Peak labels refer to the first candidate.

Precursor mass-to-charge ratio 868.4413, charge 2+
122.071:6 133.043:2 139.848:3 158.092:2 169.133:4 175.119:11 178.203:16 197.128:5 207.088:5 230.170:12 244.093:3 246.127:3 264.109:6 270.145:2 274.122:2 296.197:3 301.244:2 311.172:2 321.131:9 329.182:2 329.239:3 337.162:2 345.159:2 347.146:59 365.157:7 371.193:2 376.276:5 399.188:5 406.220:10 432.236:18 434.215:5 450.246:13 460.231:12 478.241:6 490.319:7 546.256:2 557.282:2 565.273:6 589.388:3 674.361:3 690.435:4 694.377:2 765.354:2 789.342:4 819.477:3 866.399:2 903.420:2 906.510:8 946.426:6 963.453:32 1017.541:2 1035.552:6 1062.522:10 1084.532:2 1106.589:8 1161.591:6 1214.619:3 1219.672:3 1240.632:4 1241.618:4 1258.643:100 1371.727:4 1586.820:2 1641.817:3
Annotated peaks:
cleaved tag 230.170
y6 906.510
y8 1106.589
y2 490.319
y7 1035.552
y1 376.276
y4 690.435
b3 244.093
y5 819.477
y3 589.388
y9 1219.672
imm. C(cam) 133.043
y7-H2O 1017.541
Candidates, best first:
* ADGLC[Carbamidomethyl]LAESETVNK[TMT6plex] (good, 90%)
Mods: carbamidomethylation on C5 and a TMT 6/10/11-plex tag on K14
Chemical formula: C69[13C]4H123N18[15N]O27S
Calculated monoisotopic mass: 1734.8661 Da
Matched intensity: 13%
Protein match: Ankyrin repeat and LEM domain-containing protein 2 (Ankle2, Q6P1H6)
Residues: 290-303

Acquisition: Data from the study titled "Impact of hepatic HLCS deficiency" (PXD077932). The sample originates from Mus musculus. Digestion of the proteins employed trypsin. Spectra were acquired by HCD fragmentation; the instrument was Orbitrap Fusion Lumos.